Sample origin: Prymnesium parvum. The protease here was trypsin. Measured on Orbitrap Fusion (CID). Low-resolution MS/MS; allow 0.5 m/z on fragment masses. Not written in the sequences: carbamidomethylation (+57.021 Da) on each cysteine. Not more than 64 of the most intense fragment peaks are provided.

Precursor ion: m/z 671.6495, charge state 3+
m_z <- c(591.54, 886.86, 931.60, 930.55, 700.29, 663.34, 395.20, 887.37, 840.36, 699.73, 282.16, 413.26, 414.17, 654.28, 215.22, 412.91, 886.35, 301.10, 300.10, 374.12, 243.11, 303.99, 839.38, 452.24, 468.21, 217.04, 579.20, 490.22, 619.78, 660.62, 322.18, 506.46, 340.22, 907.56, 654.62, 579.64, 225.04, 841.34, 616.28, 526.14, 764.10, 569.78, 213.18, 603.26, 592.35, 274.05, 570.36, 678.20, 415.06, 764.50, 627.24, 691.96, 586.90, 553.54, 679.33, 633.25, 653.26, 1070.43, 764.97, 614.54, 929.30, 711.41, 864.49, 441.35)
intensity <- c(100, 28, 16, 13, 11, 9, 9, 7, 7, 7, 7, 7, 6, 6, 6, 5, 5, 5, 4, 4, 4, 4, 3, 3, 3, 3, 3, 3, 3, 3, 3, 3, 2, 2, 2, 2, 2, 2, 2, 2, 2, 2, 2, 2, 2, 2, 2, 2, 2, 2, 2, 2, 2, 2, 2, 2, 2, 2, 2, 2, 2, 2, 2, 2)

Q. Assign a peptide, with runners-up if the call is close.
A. ELPFECMQGDKPISFSK
Confidence: secure

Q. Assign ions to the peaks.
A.
215.22 a2
225.04 b2-H2O
243.11 b2
322.18 b3-H2O
340.22 b3
468.21 y4
616.28 b5
907.56 b7

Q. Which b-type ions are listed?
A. b2, b3, b5 and b7.